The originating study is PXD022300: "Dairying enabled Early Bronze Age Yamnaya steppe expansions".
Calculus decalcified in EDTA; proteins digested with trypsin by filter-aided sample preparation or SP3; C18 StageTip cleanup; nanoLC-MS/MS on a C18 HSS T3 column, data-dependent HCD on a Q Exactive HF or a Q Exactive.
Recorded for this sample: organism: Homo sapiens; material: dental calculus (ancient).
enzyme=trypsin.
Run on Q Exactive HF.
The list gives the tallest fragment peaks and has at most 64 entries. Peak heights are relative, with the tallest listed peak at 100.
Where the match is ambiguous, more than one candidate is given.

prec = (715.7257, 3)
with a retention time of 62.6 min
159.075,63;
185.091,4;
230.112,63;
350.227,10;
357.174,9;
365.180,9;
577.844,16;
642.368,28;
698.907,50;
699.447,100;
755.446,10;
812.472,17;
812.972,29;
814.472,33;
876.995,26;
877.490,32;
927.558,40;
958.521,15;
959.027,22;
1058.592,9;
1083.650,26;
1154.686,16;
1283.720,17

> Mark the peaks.
699.447 y6; 350.227 y6++; 814.472 y7 +D; 927.558 y8 +I; 1083.650 y10 +GV; 1154.686 y11 +A; 577.844 y11++; 1283.720 y12 +E; 642.368 y12++; 698.907 y13++ +I; 755.446 y14++ +L; 812.472 y15++ +N; 876.995 y16++ +E; 958.521 y17++ +Y; 159.075 b2 +TG; 230.112 b3 +A; 357.174 int. ENL; 812.972 y15++ iso1; 877.490 y16++ iso1; 959.027 y17++ iso1

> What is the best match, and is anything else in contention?
TGAYENLIEAGVIDPVKVTR
Confidence: 0.99